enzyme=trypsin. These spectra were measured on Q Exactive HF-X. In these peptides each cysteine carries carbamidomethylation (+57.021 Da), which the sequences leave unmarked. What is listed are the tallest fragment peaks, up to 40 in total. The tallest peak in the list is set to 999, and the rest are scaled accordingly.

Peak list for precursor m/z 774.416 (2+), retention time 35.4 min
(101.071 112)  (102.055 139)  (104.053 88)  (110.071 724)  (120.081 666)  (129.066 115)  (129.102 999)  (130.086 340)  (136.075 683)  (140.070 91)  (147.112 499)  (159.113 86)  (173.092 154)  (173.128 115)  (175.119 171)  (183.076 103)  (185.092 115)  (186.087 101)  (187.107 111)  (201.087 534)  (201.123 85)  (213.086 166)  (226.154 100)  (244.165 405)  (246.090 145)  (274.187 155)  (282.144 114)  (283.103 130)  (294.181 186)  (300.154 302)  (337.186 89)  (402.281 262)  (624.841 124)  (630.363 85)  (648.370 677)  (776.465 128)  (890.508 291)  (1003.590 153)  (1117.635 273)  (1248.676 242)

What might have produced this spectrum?
EAVMNINKPGSLFK
Chance of being right: 99%
Also possible: none

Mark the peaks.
[(147.112, "y1"), (294.181, "y2"), (648.370, "y6"), (776.465, "y7"), (890.508, "y8"), (1003.590, "y9"), (1117.635, "y10"), (1248.676, "y11"), (624.841, "y11++"), (201.087, "b2"), (300.154, "b3"), (129.102, "y1-H2O"), (130.086, "y1-NH3"), (630.363, "y6-H2O"), (183.076, "b2-H2O"), (282.144, "b3-H2O"), (102.055, "a1"), (173.092, "a2"), (173.128, "int. SL-CO"), (201.123, "int. SL"), (226.154, "int. KP"), (246.090, "int. MN"), (104.053, "M immonium"), (120.081, "F immonium")]